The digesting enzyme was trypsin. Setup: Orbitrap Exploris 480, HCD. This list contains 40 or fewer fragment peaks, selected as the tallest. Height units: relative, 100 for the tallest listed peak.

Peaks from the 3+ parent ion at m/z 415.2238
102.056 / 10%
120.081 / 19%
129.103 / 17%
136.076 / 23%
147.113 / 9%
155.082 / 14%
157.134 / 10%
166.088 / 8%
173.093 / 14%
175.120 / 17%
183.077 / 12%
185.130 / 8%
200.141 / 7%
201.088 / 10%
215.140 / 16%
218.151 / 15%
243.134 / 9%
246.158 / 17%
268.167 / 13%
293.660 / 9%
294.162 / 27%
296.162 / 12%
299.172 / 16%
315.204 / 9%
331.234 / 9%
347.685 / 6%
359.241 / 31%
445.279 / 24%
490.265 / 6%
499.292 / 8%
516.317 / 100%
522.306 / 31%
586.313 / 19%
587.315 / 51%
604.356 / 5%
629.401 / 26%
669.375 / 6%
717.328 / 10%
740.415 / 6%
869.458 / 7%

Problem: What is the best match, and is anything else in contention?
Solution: {"VM[+15.9949]KEAFYIAR": 0.99}

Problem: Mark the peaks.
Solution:
m/z 102.056: Imm-E
m/z 120.081: Imm-F
m/z 136.076: Imm-Y
m/z 175.120: y1
m/z 246.158: y2
m/z 359.241: y3
m/z 522.306: y4
m/z 669.375: y5
m/z 740.415: y6
m/z 869.458: y7

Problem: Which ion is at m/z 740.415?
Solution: The peak at m/z 740.415 is the ion y6, which here means the last 6 residues (AFYIAR), charge 1+.

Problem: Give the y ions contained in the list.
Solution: y1, y2, y3, y4, y5, y6 and y7.